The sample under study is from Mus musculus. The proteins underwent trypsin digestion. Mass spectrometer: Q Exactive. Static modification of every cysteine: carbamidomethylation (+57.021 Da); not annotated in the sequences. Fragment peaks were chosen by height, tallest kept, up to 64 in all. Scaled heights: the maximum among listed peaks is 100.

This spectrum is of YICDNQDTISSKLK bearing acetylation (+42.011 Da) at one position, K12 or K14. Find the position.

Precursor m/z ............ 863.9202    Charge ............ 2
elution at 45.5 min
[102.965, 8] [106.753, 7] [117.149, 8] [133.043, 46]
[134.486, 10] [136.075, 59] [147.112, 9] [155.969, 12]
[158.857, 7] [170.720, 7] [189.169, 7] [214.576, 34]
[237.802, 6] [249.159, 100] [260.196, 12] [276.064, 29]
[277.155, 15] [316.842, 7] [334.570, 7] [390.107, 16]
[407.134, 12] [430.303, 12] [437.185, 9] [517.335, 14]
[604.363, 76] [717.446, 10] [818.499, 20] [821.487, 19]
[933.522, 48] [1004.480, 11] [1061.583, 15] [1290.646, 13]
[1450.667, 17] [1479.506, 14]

A modification at K12 accounts for y1 at 147.112 and y2 at 260.196, whereas one at K14 does not. The modified residue is K12: YICDNQDTISSK[Acetyl]LK.

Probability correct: 0.99
What each peak is: 133.04: immonium C(cam), 136.08: immonium Y, 147.11: y1, 249.16: a2, 260.20: y2, 276.06: int(CD), 277.16: b2, 390.11: int(CDN), 430.30: y3, 437.19: b3, 517.34: y4, 604.36: y5, 717.45: y6, 818.50: y7, 933.52: y8, 1061.58: y9, 1290.65: y11, 1450.67: y12